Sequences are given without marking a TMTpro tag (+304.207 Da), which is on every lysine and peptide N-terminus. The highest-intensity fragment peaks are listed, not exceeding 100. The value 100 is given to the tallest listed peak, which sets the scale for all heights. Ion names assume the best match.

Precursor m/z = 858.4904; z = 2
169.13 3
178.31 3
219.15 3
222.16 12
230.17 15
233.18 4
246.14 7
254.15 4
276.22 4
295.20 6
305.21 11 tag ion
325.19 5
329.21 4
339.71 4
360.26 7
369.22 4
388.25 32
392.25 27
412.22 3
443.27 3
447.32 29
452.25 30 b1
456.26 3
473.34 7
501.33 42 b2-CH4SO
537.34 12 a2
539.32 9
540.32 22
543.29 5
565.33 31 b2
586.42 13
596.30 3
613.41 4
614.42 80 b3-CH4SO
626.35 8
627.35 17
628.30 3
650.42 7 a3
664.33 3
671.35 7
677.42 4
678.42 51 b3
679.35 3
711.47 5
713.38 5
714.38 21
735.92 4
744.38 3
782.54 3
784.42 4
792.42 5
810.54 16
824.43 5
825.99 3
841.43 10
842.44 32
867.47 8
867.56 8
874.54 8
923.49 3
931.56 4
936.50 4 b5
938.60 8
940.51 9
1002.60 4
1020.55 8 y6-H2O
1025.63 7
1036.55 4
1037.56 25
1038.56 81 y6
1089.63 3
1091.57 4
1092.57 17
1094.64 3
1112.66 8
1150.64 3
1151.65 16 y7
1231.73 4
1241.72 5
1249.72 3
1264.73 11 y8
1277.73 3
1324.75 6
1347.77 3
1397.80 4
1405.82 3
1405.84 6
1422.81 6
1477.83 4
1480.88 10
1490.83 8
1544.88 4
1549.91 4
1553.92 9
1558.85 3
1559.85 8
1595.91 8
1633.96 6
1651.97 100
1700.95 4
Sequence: M(+15.99)LLQ(+0.98)ELSEK, highly likely
Mods: oxidation on M1 and deamidation on Q4 | Mass error: -0.6 ppm | Matched intensity: 34% | Protein match: Optineurin (Optn, Q8K3K8) | Position in protein: 424-432 | Residues the ladder does not order: Q4-E5, L6-K9

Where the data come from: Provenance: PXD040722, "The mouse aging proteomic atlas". The biological material was derived from Mus musculus. Sample details: strain: C57BL/6J; genotype: wild type; mixed in run: ages 6, 15, 24 and 30 months. Proteins were proteolysed with trypsin. Mass spectrometer used: Orbitrap Fusion Lumos.